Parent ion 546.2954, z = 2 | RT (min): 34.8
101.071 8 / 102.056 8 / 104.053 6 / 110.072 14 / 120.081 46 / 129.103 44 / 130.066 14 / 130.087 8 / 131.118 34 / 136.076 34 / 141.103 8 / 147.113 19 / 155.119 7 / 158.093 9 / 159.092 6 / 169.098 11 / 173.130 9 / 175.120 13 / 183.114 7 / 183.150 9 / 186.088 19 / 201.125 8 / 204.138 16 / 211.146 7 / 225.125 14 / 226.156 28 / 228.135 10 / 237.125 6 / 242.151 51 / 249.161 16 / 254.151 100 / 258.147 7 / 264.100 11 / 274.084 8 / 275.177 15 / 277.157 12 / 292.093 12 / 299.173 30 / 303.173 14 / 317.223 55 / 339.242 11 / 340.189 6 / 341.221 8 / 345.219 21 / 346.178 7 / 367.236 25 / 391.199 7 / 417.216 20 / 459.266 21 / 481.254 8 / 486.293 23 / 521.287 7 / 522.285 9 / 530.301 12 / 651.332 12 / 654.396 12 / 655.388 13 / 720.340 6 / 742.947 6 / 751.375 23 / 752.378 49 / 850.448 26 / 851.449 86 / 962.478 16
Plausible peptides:
- LQVTEFAQR 99%
Modified residues: none | Calculated mass: 1090.5771 Da | Protein: Arginine biosynthesis bifunctional protein ArgJ, mitochondrial (ARG7, Q04728) | Species: Saccharomyces cerevisiae | Order not shown by the fragments: L1-Q2, T4-E5, F6-Q8
Peaks accounted for:
101.071  imm. Q
102.056  imm. E
120.081  imm. F
158.093  y1-NH3
175.120  y1
225.125  b2-NH3
242.151  b2
341.221  b3
417.216  y7-NH3++
521.287  y4
751.375  y6
850.448  y7

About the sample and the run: Organism(s): Saccharomyces cerevisiae. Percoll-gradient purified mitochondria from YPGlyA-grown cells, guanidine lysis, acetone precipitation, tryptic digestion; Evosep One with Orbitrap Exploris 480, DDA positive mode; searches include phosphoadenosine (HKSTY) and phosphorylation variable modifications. Recorded for this sample: material: mitochondria; method: Orbitrap Exploris 480, DDA positive mode. The digest was prepared with trypsin.